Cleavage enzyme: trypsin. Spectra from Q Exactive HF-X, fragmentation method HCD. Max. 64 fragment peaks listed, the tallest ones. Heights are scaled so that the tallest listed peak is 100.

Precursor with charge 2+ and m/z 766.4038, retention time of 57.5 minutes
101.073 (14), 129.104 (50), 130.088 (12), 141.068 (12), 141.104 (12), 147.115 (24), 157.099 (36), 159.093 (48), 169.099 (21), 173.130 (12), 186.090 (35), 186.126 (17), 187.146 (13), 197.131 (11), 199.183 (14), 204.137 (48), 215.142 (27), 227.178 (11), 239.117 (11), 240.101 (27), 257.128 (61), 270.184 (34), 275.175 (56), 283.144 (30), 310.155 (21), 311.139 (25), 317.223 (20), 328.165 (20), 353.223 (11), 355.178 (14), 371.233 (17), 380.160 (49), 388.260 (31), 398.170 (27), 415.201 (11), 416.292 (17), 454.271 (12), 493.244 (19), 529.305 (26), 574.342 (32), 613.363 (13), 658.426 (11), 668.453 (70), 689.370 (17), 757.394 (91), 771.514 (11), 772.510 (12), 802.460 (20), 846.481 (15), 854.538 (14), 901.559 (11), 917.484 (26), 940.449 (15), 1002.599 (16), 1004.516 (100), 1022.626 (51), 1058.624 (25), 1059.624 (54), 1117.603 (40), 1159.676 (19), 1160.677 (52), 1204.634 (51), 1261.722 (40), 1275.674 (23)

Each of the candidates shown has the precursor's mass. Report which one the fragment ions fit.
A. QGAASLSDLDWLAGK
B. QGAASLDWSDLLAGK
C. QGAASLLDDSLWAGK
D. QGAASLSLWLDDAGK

QGAASLSDLDWLAGK, labeled A.

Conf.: firm
Fragment annotation: 101.073 is a1; 129.104 is y1-H2O; 130.088 is y1-NH3; 147.115 is y1; 159.093 is immonium W; 186.090 is b2; 186.126 is y2-H2O; 204.137 is y2; 239.117 is b3-H2O; 240.101 is b3-NH3; 257.128 is b3; 275.175 is y3; 310.155 is b4-H2O; 311.139 is b4-NH3; 328.165 is b4; 371.233 is y4-NH3; 388.260 is y4; 398.170 is b5-NH3; 415.201 is b5; 574.342 is y5; 689.370 is y6; 757.394 is precursor-H2O^2; 802.460 is y7; 917.484 is y8; 940.449 is b10-H2O; 1004.516 is y9; 1117.603 is y10; 1204.634 is y11; 1275.674 is y12
Apparently also in the isolation window: GVLTTGTEIEIVGLK, 2+, precursor 765.45. Ions: 157.099 is b2; 270.184 is b3; 317.223 is y3; 416.292 is y4; 529.305 is b6; 658.426 is y6; 1058.624 is y10; 1159.676 is y11